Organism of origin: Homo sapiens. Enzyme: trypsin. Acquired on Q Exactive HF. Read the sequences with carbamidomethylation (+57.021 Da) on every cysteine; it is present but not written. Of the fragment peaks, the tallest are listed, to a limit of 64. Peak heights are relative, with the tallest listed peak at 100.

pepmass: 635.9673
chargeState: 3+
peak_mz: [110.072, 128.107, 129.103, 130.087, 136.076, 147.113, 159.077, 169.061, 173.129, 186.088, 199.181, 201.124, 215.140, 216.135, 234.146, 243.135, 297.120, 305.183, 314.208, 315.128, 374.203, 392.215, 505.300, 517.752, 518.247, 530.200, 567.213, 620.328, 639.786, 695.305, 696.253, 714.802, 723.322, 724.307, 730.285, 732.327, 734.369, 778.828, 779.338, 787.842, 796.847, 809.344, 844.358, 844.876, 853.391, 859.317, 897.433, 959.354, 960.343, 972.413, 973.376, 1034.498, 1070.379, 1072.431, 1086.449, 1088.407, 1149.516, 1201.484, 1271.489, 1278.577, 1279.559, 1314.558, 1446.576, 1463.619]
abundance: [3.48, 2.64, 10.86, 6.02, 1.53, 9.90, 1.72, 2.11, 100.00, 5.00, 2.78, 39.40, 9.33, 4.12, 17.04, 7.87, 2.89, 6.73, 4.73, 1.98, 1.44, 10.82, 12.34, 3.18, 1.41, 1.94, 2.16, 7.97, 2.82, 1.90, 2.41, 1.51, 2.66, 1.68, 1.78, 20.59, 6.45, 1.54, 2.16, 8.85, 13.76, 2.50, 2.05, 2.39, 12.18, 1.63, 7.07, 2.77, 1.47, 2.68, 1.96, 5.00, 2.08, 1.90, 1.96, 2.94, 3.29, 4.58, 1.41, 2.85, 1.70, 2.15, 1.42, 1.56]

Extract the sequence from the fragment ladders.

From precursor m/z 635.9673 and charge 3+, the neutral mass comes to 1904.880 Da.

The y series is read from the C-terminus and starts from water plus a proton (19.018):
y1 147.113: +128.095 = K
y2 234.146: +87.033 = S
y3 305.183: +71.037 = A
y4 392.215: +87.032 = S
y5 505.300: +113.085 = L/I
y6 620.328: +115.028 = possibly D
y7 734.369: +114.041 = N
y8 897.433: +163.064 = Y
y9 1034.498: +137.065 = H
y10 1149.516: +115.018 = D
Spacing between the final y ion and MH+: 756.37 = an unread stretch

For the b series, read from the N-terminus and start from a proton (1.007):
b2 201.124: +200.117 = a gap consistent with L/I + S, or T + V
b3 314.208: +113.084 = L/I

Across the two ladders, b 314.208 to the complement of y 1149.516: 443.17 = an unread stretch

Partial sequence: <gap 200.117>L<gap 443.17>DHYN<gap 115.028>LSASK. L stands for leucine or isoleucine, which have the same mass.

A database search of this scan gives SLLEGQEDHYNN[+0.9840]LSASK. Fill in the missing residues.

- SL: calculated 200.116, observed 200.117
- EGQE: calculated 443.165, observed 443.17
- N[+0.9840]: calculated 115.027, observed 115.028
Total: 1904.875 Da calculated, 1904.880 Da from the precursor.

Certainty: firm
Interpreted peaks: y1 +K (147.113), y2 +S (234.146), y3 +A (305.183), y4 +S (392.215), y5 +L (505.300), y6 +N[+0.9840] (620.328), y7 +N (734.369), y8 +Y (897.433), y9 +H (1034.498), y9²⁺ (517.752), y10 +D (1149.516), y11²⁺ +E (639.786), y13²⁺ +GQ (732.327), y14²⁺ +E (796.847), y15²⁺ +L (853.391), b2 +SL (201.124), b3 +L (314.208), y1-H2O (129.103), y1-NH3 (130.087), y2-H2O (216.135), y4-H2O (374.203), y12-NH3²⁺ (695.305), y13-H2O²⁺ (723.322), y14-H2O²⁺ (787.842), y15-NH3²⁺ (844.876), a2 (173.129), int(SA) (159.077), int(GQ) (186.088), int(LE-CO) (215.140), int(LE) (243.135), int(EGQ-H2O) (297.120), int(EGQ) (315.128), int(DHYN) (530.200), imm. H (110.072), imm. Y (136.076)